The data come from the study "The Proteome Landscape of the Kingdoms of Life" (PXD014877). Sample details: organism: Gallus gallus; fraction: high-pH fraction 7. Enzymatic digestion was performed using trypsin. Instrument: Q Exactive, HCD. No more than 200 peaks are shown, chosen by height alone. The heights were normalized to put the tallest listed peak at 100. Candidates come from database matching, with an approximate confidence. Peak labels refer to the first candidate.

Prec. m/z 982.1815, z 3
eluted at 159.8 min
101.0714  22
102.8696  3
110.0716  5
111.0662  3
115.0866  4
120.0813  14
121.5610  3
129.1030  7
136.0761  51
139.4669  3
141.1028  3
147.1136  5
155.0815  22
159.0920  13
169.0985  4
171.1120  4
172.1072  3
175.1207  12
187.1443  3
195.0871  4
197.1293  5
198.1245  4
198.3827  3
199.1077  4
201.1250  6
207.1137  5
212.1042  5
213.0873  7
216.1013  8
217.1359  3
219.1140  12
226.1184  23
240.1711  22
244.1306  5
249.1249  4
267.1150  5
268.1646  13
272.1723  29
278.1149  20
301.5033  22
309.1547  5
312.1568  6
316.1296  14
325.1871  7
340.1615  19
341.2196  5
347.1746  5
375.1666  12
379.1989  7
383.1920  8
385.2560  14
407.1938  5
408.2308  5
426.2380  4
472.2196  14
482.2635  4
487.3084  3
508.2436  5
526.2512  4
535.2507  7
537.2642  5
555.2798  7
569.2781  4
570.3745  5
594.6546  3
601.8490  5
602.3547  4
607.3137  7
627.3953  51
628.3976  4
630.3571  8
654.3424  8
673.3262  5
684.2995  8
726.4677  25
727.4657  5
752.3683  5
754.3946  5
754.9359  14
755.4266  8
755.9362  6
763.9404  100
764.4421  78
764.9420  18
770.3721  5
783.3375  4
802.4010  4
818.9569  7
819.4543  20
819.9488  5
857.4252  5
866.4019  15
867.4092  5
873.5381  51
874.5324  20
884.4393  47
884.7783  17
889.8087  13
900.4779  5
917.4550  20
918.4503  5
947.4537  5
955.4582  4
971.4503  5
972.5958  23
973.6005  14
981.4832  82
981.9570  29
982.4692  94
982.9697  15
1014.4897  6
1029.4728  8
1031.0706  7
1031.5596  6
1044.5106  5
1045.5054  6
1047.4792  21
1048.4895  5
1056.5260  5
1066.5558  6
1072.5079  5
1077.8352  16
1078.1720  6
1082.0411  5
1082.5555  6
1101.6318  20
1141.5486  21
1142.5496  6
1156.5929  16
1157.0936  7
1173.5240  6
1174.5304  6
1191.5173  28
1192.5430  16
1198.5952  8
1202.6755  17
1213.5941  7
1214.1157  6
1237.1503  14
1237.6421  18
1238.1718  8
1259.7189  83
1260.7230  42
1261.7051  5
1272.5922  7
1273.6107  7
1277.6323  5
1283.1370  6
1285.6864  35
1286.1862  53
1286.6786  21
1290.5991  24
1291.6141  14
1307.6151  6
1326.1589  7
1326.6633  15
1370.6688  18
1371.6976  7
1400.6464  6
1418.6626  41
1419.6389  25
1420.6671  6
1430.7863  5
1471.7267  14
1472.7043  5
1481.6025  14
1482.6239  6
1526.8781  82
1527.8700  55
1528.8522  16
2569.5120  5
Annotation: 101.0714 = Q immonium | 120.0813 = F immonium | 136.0761 = Y immonium | 155.0815 = internal-GP | 171.1120 = internal-GI | 175.1207 = y1 | 198.1245 = internal-QP-CO | 201.1250 = internal-TV | 212.1042 = internal-GGP | 213.0873 = internal-PD | 226.1184 = internal-QP | 244.1306 = internal-SGV | 268.1646 = internal-PGI | 272.1723 = y2 | 278.1149 = b3 | 309.1547 = internal-GGPP | 325.1871 = internal-VQP | 347.1746 = a4 | 375.1666 = b4 | 385.2560 = y3 | 407.1938 = internal-PPPD | 426.2380 = internal-PGIGT | 472.2196 = b5 | 508.2436 = internal-PPPDT | 555.2798 = internal-PGIGTE | 569.2781 = b6 | 570.3745 = y4 | 601.8490 = y10²⁺ | 602.3547 = y10²⁺+i | 607.3137 = internal-PPPDTV | 627.3953 = y5 | 628.3976 = y5+i | 630.3571 = y11²⁺ | 684.2995 = b7 | 726.4677 = y6 | 727.4657 = y6+i | 754.9359 = y14-H2O²⁺ | 755.4266 = y14-NH3²⁺ | 763.9404 = y14²⁺ | 764.4421 = y14²⁺+i | 764.9420 = y14²⁺+2i | 818.9569 = y15-H2O²⁺ | 819.4543 = y15-NH3²⁺ | 819.9488 = y15-NH3²⁺+i | 866.4019 = b9-H2O | 867.4092 = b9-H2O+i | 873.5381 = y7 | 889.8087 = y25³⁺ | 972.5958 = y8 | 973.6005 = y8+i | 1029.4728 = b10-H2O | 1031.0706 = y19²⁺ | 1047.4792 = b10 | 1048.4895 = b10+i | 1101.6318 = y9 | 1173.5240 = b12-H2O | 1174.5304 = b12-H2O+i | 1191.5173 = b12 | 1202.6755 = y10 | 1237.1503 = y23²⁺ | 1237.6421 = y23²⁺+i | 1259.7189 = y11 | 1260.7230 = y11+i | 1272.5922 = b13-H2O | 1285.6864 = y24²⁺ | 1286.1862 = y24²⁺+i | 1286.6786 = y24²⁺+2i | 1290.5991 = b13 | 1400.6464 = b14-H2O | 1418.6626 = b14 | 1526.8781 = y14 | 1527.8700 = y14+i
ID: YGGPPPDTVYSGVQPGIGTEVFVGK[Carbamidomethyl]IPR (75%); alternatively something else (25%)
Neutral mass: 2943.523 Da